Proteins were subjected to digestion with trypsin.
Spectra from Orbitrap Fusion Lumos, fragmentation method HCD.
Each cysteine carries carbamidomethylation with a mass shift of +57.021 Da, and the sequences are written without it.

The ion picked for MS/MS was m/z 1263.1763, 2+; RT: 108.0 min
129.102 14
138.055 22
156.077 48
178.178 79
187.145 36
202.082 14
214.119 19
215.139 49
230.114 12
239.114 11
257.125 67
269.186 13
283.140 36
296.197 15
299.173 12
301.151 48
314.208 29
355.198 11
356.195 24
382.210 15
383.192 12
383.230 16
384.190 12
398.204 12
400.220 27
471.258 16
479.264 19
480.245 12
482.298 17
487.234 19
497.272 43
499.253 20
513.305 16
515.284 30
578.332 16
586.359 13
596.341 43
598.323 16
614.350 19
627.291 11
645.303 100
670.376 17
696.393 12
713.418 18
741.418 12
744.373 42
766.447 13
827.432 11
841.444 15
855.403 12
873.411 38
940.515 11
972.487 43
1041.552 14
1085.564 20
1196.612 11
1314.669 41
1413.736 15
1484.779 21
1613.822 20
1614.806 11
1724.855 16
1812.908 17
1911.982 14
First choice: TLVNSVVAQEAVTQIVEVGTMVTH
Certainty: 99%
Elemental formula: C109H185N29O37S
Mass error: +6.9 ppm
Intensity explained: 72%
Backbone bonds with an ion: 18 of 23
Measured neutral mass: 2524.338 Da
Peptide ends: one end was not made by the enzyme
Residues the ladder does not order: T1-L2, N4-S5, A8-Q9, T13-Q14, G19-T20
Peak labels:
129.102 14 unknown
138.055 22 unknown
156.077 48 y_1
178.178 79 unknown
187.145 36 a_2
202.082 14 int NS
214.119 19 int VN
215.139 49 b_2
230.114 12 int TQ
239.114 11 y_2-H2O
257.125 67 y_2
269.186 13 unknown
283.140 36 int VNS-H2O
296.197 15 b_3-H2O
299.173 12 int VAQ
301.151 48 int VNS
314.208 29 b_3
355.198 11 unknown
356.195 24 y_3
382.210 15 unknown
383.192 12 unknown
383.230 16 unknown
384.190 12 unknown
398.204 12 unknown
400.220 27 int VNSV
471.258 16 unknown
479.264 19 unknown
480.245 12 unknown
482.298 17 unknown
487.234 19 y_4
497.272 43 b_5-H2O
499.253 20 unknown
513.305 16 unknown
515.284 30 b_5
578.332 16 unknown
586.359 13 a_6
596.341 43 b_6-H2O
598.323 16 unknown
614.350 19 b_6
627.291 11 y_6-H2O
645.303 100 y_6
670.376 17 unknown
696.393 12 b_7-NH3
713.418 18 b_7
741.418 12 unknown
744.373 42 y_7
766.447 13 b_8-H2O
827.432 11 unknown
841.444 15 unknown
855.403 12 y_8-H2O
873.411 38 y_8
940.515 11 unknown
972.487 43 y_9
1041.552 14 b_10
1085.564 20 y_10
1196.612 11 y_11-NH3
1314.669 41 y_12
1413.736 15 y_13
1484.779 21 y_14
1613.822 20 y_15
1614.806 11 unknown
1724.855 16 y_16-NH3
1812.908 17 y_17
1911.982 14 y_18